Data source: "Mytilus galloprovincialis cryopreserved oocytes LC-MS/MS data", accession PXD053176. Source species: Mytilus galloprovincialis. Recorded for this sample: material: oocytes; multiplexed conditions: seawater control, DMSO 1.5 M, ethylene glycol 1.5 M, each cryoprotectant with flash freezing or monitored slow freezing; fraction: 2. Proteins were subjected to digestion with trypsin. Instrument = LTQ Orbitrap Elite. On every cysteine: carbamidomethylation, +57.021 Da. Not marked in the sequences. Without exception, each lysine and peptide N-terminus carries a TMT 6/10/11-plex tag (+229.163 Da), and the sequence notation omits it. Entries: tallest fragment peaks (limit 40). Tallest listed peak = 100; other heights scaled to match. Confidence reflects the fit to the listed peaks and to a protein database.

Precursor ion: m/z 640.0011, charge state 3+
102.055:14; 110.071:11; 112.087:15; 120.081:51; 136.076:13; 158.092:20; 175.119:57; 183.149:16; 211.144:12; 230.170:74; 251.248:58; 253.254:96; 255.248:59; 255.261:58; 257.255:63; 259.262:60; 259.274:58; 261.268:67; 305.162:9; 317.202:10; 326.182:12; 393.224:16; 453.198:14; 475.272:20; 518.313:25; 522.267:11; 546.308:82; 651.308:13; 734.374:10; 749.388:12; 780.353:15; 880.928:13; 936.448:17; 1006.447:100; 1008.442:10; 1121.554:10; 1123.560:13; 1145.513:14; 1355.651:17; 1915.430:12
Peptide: STGAPIRPEEEEAFR
How sure: 0.99
Mods: only the fixed ones
Precursor mass error: +1.0 ppm
Matched intensity: 45%
Backbone bonds with an ion: 9 of 14
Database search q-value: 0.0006
From protein: DNA replication licensing factor MCM5 (MGAL_10B062031, A0A8B6FY22)
Protein's organism: Mytilus galloprovincialis
Residues the ladder does not order: T2-G3, P5-R7, P8-E9, A13-F14
Explained peaks:
mz,ion
102.055,imm. E
112.087,imm. R-17
120.081,imm. F
158.092,y1-17
175.119,y1
230.170,whole tag
305.162,y2-17
317.202,b1
393.224,y3
475.272,b3
518.313,a4
522.267,y4
546.308,b4
651.308,y5
780.353,y6
1006.447,y8
1145.513,y9-17
1355.651,y11-17